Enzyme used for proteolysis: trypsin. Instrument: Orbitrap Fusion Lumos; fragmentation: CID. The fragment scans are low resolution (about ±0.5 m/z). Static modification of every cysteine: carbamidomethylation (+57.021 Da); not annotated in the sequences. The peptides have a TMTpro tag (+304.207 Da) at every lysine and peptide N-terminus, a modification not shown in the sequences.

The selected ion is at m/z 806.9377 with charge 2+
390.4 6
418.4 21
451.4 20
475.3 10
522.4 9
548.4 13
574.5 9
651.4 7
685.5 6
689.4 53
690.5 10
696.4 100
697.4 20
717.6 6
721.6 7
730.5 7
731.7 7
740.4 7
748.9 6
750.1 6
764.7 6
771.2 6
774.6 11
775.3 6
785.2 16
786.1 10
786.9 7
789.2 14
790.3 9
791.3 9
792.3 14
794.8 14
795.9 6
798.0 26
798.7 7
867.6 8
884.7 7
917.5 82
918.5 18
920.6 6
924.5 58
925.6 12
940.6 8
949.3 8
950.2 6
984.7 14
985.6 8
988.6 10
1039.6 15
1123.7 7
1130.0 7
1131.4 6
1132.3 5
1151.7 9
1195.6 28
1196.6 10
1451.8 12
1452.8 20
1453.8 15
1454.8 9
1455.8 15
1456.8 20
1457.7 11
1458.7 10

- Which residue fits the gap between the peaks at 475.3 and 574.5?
  The residue matching the gap of 99.2 is valine (V), residue mass 99.1.

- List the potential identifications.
  LGVDLDAYTWR
ID confidence: 99%

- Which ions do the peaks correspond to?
  y_5 at 696.4, y_7 at 924.5, y_8 at 1039.6, y_10 at 1195.6, b_1 at 418.4, b_2 at 475.3, b_3 at 574.5, b_4 at 689.4, b_6 at 917.5, b_7 at 988.6, b_8 at 1151.7, a_1 at 390.4, a_8 at 1123.7, precursor-H2O 2+ at 798.0, b_4 M+1 at 690.5, y_5 M+1 at 697.4, b_6 M+1 at 918.5, y_7 M+1 at 925.6, y_10 M+1 at 1196.6

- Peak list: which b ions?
  b1, b2, b3, b4, b6, b7 and b8.

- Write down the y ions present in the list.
  y5, y7, y8 and y10.

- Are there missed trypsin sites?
  None present.